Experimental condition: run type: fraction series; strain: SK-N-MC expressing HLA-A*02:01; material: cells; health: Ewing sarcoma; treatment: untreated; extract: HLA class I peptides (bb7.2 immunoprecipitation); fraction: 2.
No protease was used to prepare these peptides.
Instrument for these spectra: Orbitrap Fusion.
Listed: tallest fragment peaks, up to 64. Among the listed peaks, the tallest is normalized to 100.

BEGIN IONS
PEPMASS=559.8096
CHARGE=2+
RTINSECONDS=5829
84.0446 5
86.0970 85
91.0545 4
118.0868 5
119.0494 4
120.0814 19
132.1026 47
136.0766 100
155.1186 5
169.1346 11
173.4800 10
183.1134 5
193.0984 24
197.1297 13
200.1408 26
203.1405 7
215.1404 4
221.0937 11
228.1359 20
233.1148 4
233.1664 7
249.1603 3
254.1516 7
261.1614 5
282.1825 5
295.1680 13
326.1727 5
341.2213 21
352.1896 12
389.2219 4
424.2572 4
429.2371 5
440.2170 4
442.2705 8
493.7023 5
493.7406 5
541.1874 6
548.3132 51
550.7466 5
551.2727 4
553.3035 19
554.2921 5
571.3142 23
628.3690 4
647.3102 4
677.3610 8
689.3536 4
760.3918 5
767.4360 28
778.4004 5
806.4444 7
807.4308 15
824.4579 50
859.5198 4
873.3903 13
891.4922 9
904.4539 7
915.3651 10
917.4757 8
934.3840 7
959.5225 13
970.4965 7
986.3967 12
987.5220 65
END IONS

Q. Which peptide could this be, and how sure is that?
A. NLLTEPVGYL
Confidence in the match: 99%

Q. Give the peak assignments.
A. 132.1026 -> y1; 295.1680 -> y2; 352.1896 -> y3; 548.3132 -> y5; 677.3610 -> y6; 778.4004 -> y7; 891.4922 -> y8; 228.1359 -> b2; 341.2213 -> b3; 442.2705 -> b4; 571.3142 -> b5; 767.4360 -> b7; 824.4579 -> b8; 987.5220 -> b9; 760.3918 -> y7-18; 424.2572 -> b4-18; 553.3035 -> b5-18; 554.2921 -> b5-17; 806.4444 -> b8-18; 807.4308 -> b8-17; 970.4965 -> b9-17; 200.1408 -> a2; 959.5225 -> a9; 169.1346 -> internal PV-28; 193.0984 -> internal GY-28; 197.1297 -> internal PV; 215.1404 -> internal LT; 221.0937 -> internal GY; 254.1516 -> internal PVG; 326.1727 -> internal EPV; 84.0446 -> imm(E-18); 86.0970 -> imm(L/I); 136.0766 -> imm(Y)